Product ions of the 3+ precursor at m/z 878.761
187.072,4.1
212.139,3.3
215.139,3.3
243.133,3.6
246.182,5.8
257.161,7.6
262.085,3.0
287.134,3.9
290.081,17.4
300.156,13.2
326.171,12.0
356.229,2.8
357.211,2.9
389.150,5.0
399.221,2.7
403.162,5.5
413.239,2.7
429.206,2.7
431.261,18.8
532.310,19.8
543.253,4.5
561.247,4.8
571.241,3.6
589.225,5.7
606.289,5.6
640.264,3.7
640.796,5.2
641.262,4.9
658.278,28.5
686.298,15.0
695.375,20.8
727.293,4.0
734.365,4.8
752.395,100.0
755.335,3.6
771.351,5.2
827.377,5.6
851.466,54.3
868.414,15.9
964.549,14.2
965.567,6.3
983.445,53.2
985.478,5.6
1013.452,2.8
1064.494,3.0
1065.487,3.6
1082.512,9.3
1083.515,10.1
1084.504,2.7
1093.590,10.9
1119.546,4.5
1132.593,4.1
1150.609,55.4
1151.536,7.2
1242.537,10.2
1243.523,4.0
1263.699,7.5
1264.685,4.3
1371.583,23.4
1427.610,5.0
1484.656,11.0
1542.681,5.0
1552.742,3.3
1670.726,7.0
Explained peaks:
- 187.072: int(GE)
- 215.139: int(EI-CO)
- 243.133: int(EI)
- 246.182: y2
- 257.161: b2
- 262.085: int(C[+57.0215]E-CO)
- 287.134: int(TGQ)
- 290.081: int(C[+57.0215]E)
- 300.156: int(EIG)
- 326.171: int(DPL)
- 356.229: y3-H2O
- 357.211: y3-NH3
- 389.150: int(VC[+57.0215]E)
- 399.221: int(GELV)
- 403.162: int(C[+57.0215]EI)
- 413.239: int(IGEL)
- 429.206: b4
- 431.261: y4
- 532.310: y5
- 543.253: b5
- 640.264: b6-H2O
- 641.262: b6-NH3
- 658.278: b6
- 686.298: b12²⁺
- 695.375: y6
- 752.395: y7
- 755.335: b7
- 771.351: b14²⁺
- 851.466: y8
- 868.414: b8
- 964.549: y9
- 983.445: b9
- 1064.494: b10-H2O
- 1065.487: b10-NH3
- 1082.512: b10
- 1083.515: b10 13C
- 1093.590: y10
- 1132.593: y11-H2O
- 1150.609: y11
- 1242.537: b11
- 1263.699: y12
- 1371.583: b12
- 1484.656: b13
- 1670.726: b15
Interpretation: [+57.0215]-AKGDNDPLDVC[+57.0215]EIGELVGYTGQVK (low, 45%); AK[+57.0215]GDNDPLDVC[+57.0215]EIGELVGYTGQVK (very low, 20%)
Positional isomers that this scan does not fully resolve.
Precursor neutral mass: 2633.261 Da

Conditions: The sample was prepared from Verticillium dahliae JR2. Experimental condition: strain: JR2; material: mycelium; medium: simulated xylem medium; time: 2 days; extract: GFP pull-down eluate. Protease used: trypsin. MS/MS acquired on Q Exactive HF. The peak lists were processed by MaxQuant, which moves fragments of known charge to their 1+ m/z.